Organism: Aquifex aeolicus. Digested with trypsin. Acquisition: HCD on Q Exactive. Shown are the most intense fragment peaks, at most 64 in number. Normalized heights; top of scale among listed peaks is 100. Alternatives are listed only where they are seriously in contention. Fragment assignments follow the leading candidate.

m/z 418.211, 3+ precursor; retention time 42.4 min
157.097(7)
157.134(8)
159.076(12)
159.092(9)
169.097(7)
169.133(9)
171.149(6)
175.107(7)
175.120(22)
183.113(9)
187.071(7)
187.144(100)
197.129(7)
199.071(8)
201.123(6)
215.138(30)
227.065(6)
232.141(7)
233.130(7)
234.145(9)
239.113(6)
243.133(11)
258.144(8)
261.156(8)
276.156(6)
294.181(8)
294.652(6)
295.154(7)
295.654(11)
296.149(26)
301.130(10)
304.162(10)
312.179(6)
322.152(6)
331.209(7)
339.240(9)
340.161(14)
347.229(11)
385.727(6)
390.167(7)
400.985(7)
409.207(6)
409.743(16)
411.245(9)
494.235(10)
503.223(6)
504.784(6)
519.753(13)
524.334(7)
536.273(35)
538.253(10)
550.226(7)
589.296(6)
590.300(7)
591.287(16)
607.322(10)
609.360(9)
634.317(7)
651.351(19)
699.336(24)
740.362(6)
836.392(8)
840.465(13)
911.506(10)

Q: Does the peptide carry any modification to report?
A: Nope.

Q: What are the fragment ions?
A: 187.144: a2; 536.273: y4; 215.138: b2; 699.336: y5; 340.161: internal TTH; 519.753: y8^2; 258.144: y2-H2O; 836.392: y6; 197.129: b2-H2O; 390.167: internal PYE; 276.156: y2; 322.152: internal TTH-H2O; 503.223: internal TTHY

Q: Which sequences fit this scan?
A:
1. TITTHYPYEK, probability 0.99

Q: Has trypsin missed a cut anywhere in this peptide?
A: Zero.

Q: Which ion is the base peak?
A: At m/z 187.144 the ion is a2, which denotes the first 2 residues (TI), charge 1+, minus CO.

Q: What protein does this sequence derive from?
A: NADH-quinone oxidoreductase subunit I 2 (nuoI2, O67386), residues 36 to 45.